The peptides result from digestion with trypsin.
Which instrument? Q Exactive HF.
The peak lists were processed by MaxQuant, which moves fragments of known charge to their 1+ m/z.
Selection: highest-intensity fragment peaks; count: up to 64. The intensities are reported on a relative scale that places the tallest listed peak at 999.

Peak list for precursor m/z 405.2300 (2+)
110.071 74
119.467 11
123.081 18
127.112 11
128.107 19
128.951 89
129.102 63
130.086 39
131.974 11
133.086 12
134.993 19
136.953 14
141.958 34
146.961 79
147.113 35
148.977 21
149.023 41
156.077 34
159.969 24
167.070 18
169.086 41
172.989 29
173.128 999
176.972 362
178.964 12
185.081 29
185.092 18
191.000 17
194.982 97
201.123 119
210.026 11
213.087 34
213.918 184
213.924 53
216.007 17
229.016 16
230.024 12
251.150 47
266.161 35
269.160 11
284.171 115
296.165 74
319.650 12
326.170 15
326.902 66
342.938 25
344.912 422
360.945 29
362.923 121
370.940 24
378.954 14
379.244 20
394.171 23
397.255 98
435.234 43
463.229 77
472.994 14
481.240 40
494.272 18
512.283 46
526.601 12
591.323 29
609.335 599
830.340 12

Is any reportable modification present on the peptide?
None.

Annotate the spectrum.
147.11 y1 +K | 284.17 y2 +H | 397.26 y3 +I | 512.28 y4 +D | 609.34 y5 +P | 201.12 b2 +SL | 129.10 y1-H2O | 130.09 y1-NH3 | 266.16 y2-H2O | 379.24 y3-H2O | 494.27 y4-H2O | 591.32 y5-H2O | 296.17 y5-H2O++ | 173.13 a2 | 185.09 int PD-CO | 213.09 int PD | 251.15 int IH | 326.17 int LPD | 463.23 int PDIH | 110.07 imm(H)

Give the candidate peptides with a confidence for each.
SLPDIHK
Probability: 0.99

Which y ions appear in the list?
y1, y2, y3, y4 and y5.

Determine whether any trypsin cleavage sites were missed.
No missed sites.

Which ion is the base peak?
At m/z 173.128 the ion is a2, which denotes the first 2 residues (SL), charge 1+, minus CO.

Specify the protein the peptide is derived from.
Large ribosomal subunit protein bL9 (rplI, P42352), residues 121 to 127.